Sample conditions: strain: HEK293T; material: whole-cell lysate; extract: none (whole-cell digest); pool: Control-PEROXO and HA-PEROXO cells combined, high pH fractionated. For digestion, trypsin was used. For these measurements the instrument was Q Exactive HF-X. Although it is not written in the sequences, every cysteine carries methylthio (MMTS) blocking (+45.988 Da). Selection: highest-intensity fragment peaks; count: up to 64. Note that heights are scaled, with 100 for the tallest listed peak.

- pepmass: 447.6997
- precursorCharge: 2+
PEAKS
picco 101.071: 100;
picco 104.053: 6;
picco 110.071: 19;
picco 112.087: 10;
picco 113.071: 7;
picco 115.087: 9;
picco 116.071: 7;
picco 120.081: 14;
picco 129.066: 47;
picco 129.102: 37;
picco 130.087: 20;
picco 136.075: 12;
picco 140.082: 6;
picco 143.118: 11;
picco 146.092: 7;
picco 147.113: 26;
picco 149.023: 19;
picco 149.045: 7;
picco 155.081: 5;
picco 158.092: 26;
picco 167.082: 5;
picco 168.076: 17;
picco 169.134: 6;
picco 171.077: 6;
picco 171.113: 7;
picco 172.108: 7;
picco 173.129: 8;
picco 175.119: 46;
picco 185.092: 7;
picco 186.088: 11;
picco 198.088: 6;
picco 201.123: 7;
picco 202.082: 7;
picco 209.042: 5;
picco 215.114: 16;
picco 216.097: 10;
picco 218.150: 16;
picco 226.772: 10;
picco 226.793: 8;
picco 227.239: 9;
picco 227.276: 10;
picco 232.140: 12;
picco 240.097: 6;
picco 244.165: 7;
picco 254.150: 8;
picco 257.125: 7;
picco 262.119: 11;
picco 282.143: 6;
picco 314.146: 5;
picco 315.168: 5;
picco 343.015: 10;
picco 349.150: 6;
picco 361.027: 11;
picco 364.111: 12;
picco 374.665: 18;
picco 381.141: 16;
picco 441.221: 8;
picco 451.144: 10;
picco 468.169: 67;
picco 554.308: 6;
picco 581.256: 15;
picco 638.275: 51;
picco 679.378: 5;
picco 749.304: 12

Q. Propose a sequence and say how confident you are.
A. GAQGISCGR (prob. 0.99)

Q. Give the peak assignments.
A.
101.07 a2
112.09 Imm-R-NH3
129.07 b2
143.12 internal-GI-CO
158.09 y1-NH3
171.11 internal-GI
173.13 internal-IS-CO
175.12 y1
186.09 internal-QG
201.12 internal-IS
215.11 y2-NH3
232.14 y2
240.10 b3-NH3
257.13 b3
314.15 b4
364.11 y3-NH3
374.67 y7-H2O²⁺
381.14 y3
451.14 y4-NH3
468.17 y4
581.26 y5
638.28 y6
749.30 y7-NH3

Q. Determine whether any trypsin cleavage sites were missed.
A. No site was missed.

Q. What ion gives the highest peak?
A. m/z 101.071 is a2: the first 2 residues (GA), charge 1+, minus CO.

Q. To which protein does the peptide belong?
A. Enhancer of mRNA-decapping protein 3 (EDC3, Q96F86), residues 347 to 355.

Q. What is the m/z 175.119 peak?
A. The signal at m/z 175.119 corresponds to y1, namely the last residue (R), charge 1+.